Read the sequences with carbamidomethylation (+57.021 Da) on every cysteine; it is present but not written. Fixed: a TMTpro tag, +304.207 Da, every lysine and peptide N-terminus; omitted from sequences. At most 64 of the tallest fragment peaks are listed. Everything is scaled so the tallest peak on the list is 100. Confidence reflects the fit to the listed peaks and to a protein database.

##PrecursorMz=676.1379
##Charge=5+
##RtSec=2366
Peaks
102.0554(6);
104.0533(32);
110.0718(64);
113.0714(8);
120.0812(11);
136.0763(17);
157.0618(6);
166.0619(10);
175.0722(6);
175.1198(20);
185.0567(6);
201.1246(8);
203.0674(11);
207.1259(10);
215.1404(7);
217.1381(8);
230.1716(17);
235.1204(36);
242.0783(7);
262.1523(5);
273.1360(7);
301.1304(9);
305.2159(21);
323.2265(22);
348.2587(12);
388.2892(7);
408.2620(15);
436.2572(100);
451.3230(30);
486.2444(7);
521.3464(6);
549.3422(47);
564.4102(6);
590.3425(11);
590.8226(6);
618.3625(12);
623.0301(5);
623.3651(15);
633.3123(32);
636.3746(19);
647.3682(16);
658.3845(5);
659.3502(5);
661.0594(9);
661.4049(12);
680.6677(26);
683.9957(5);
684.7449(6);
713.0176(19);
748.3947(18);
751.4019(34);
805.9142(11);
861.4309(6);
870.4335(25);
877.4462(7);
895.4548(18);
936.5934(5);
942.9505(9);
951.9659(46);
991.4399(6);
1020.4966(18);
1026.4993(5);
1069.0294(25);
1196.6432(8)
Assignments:
mz,ion
102.0554,Imm-E
104.0533,Imm-M
110.0718,Imm-H
120.0812,Imm-F
136.0763,Imm-Y
175.0722,internal SD-CO
175.1198,y1
185.0567,internal SD-H2O
201.1246,internal LS
203.0674,internal SD
207.1259,internal PH-CO
215.1404,internal IT
235.1204,internal PH
262.1523,y2
273.1360,internal HY-CO
301.1304,internal HY
305.2159,cleaved tag
408.2620,a1
436.2572,b1
486.2444,y4
521.3464,a2
549.3422,b2
590.8226,y7++
618.3625,b3-H2O
633.3123,y5
636.3746,b3
647.3682,y8++
680.6677,y14+++
713.0176,y15+++
748.3947,y10++
751.4019,b4
805.9142,y11++
861.4309,y12-H2O++
870.4335,y12++
877.4462,b6-H2O
895.4548,b6
951.9659,y13++
1020.4966,y14++
1026.4993,b7
1069.0294,y15++
Best match: MLSDSGMITPHYEDSDLKDFSHSR
ID confidence: 99%
Formula: C133[13C]14H228N34[15N]4O48S2; Calculated monoisotopic mass: 3375.6361 Da; Error: +5.0 ppm; Matched intensity: 77%; Bond coverage: 18 of 23; Protein match: Diacylglycerol kinase iota (Dgki, D3YWQ0); Residues the ladder does not order: S5-G6, I8-T9, S15-D16, K18-D19, S21-H22

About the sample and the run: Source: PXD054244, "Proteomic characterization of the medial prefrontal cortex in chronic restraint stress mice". The biological material was derived from Mus musculus. Proteolysis: trypsin. The experiment used Orbitrap Fusion Lumos as its mass spectrometer.